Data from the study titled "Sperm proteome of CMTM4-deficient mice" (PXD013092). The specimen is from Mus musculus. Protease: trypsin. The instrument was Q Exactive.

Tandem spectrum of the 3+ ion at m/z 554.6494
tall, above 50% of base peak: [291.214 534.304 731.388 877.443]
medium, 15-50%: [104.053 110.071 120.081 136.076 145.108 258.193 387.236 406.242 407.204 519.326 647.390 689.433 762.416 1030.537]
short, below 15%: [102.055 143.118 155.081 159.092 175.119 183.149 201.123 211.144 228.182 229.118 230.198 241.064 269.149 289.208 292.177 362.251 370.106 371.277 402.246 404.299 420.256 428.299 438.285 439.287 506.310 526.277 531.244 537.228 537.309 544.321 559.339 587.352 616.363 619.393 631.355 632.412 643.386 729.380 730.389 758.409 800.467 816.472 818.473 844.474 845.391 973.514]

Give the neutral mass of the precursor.
Take the m/z, subtract 1.00728, multiply what remains by 3, and you get 1660.926 Da.

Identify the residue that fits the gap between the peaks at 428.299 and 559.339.
The match is methionine (M): gap 131.040, residue mass 131.040.

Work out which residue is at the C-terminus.
K, lysine.

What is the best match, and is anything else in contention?
[+144.1021]-LLGMGDIEGLIDK[+144.1021], probability 99%

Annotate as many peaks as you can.
* 102.055 = imm E
* 104.053 = imm M
* 145.108 = cleaved tag
* 201.123 = internal DI-CO
* 229.118 = internal DI
* 230.198 = a1+
* 258.193 = b1+
* 291.214 = y1+
* 371.277 = b2+
* 406.242 = y2+
* 428.299 = b3+
* 519.326 = y3+
* 559.339 = b4+
* 616.363 = b5+
* 632.412 = y4+
* 689.433 = y5+
* 731.388 = b6+
* 800.467 = y6-H2O+
* 816.472 = a7+
* 818.473 = y6+
* 844.474 = b7+
* 973.514 = b8+
* 1030.537 = b9+